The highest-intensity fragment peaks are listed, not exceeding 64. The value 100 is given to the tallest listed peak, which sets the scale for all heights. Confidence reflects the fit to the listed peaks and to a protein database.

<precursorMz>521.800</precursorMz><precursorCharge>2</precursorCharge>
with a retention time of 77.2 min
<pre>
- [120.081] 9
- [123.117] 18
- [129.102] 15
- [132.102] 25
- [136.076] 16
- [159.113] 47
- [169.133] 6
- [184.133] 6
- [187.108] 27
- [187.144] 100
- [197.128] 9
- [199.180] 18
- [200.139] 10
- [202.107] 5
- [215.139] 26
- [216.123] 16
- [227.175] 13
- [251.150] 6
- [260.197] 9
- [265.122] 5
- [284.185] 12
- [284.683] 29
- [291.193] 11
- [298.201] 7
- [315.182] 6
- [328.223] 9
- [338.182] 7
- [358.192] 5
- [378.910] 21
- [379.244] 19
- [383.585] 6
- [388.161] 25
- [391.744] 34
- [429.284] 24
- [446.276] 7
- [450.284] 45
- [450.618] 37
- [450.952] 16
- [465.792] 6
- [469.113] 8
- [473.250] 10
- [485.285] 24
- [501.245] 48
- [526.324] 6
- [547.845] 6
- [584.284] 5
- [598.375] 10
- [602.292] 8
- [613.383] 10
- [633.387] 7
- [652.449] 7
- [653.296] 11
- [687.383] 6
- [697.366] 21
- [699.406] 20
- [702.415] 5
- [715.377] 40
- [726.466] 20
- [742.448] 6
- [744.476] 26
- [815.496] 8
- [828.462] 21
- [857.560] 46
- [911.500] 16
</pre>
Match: TLYSHLPVI (0.95)
Molecular formula: C50H79N11O13
Intensity explained: 35%
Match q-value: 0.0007
From protein: Protein DEPP1 (DEPP1, Q9NTK1)
Protein positions: 201-209
Protein's organism: Homo sapiens
Observed mass: 1041.585 Da
Order not fixed by the main ion series: T1-L2, Y3-H5, P7-V8
Assignments: 132.102: y1 | 328.223: y3 | 828.462: y7 | 215.139: b2 | 602.292: b5 | 715.377: b6 | 358.192: b6^2 | 911.500: b8 | 197.128: b2-H2O | 584.284: b5-H2O | 697.366: b6-H2O | 187.144: a2 | 687.383: a6 | 338.182: internal-SHL | 388.161: internal-YSH | 501.245: internal-LYSH | 136.076: immonium Y

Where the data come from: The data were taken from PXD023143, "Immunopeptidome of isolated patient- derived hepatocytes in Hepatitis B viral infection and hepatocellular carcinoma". organism=Homo sapiens. Recorded for this sample: extract: HLA-I bound peptides (immunoprecipitation). Note that the peptides were measured with no protease digestion. Acquisition: HCD on Orbitrap Fusion Lumos.